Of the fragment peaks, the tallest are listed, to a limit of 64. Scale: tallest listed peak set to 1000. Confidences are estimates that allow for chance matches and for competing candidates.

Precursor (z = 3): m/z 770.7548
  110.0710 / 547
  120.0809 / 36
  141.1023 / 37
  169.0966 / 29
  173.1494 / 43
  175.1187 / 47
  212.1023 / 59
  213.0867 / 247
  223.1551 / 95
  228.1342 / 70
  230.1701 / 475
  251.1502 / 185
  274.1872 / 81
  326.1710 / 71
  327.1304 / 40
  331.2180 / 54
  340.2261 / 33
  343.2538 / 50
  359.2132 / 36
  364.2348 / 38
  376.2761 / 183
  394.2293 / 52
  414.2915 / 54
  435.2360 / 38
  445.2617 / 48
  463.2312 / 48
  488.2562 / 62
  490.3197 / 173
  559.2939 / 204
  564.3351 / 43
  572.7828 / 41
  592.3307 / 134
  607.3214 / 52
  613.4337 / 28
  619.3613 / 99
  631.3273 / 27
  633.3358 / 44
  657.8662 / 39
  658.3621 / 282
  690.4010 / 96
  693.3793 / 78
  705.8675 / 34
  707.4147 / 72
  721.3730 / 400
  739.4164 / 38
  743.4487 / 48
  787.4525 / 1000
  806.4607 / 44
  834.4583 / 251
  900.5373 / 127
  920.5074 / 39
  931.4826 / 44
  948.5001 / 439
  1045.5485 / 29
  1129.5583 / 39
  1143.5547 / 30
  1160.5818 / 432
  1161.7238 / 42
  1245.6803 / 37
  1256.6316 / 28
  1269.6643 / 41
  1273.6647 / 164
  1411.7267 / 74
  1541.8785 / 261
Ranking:
1. [TMT6plex]-TNFELNPDLHLPAENK[TMT6plex] (confidence 99%)
PTMs: a TMT 6/10/11-plex tag on the N-terminus and a TMT 6/10/11-plex tag on K16
Monoisotopic mass: 2309.2421 Da
Mass error: +0.2 ppm
Cleavages seen: 15 of 15
Species: Canis lupus
Residues whose order the peaks leave open: none
Marked peaks: y_1+ = 376.2761; y_2+ = 490.3197; y_3+ = 619.3613; y_4+ = 690.4010; y_5+ = 787.4525; y_5++ = 394.2293; y_6+ = 900.5373; b_1+ = 331.2180; b_2+ = 445.2617; b_3+ = 592.3307; b_4+ = 721.3730; b_5+ = 834.4583; b_6+ = 948.5001; b_7+ = 1045.5485; b_8+ = 1160.5818; b_9+ = 1273.6647; b_10++ = 705.8675; b_6-NH3+ = 931.4826; b_8-NH3+ = 1143.5547; b_9-NH3+ = 1256.6316; a_3+ = 564.3351; a_4+ = 693.3793; a_5+ = 806.4607; a_6+ = 920.5074; int PA-CO = 141.1023; int PA = 169.0966; int NP = 212.1023; int PD = 213.0867; int LH-CO = 223.1551; int LN = 228.1342; int LH = 251.1502; int PDL = 326.1710; int NPD = 327.1304; int LHL = 364.2348; int PDLH = 463.2312; immonium H = 110.0710; immonium F = 120.0809; cleaved tag = 230.1701

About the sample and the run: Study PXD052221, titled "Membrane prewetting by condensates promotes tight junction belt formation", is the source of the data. The sample under study is from Canis lupus familiaris. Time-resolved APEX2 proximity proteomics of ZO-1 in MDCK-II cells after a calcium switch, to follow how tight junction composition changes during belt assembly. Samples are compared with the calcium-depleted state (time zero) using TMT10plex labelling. Enzyme: trypsin. The instrument used was Orbitrap Fusion Lumos.